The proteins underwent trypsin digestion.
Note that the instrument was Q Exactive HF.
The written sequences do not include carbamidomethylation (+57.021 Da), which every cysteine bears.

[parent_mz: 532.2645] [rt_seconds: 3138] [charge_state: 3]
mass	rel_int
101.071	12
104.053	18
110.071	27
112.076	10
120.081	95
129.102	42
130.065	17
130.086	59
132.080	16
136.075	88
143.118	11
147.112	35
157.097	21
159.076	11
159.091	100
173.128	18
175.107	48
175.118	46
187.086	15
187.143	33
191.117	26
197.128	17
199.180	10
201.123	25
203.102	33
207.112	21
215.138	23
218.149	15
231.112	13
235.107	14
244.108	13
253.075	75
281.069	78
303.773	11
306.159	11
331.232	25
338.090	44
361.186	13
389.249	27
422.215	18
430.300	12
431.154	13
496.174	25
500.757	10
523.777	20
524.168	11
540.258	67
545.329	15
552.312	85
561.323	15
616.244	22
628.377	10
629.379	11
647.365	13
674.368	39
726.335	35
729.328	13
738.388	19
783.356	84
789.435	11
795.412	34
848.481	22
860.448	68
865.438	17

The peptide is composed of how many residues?
Peptide length = 14 residues.

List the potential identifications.
GSNHYGIAGWYTLR 0.99

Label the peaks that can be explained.
* 110.071 = H immonium
* 136.075 = Y immonium
* 159.091 = W immonium
* 175.118 = y1
* 361.186 = y5-17^2+
* 389.249 = y3
* 552.312 = y4
* 616.244 = b6
* 729.328 = b7
* 738.388 = y5
* 795.412 = y6

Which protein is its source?
Uncharacterized protein LOC116291913 (LOC116291913, A0A6P8HGN3, Actinia tenebrosa), residues 143 to 156.

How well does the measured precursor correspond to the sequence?
With a calculated m/z of 532.2636, the error comes to +1.8 ppm.

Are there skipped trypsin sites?
Zero.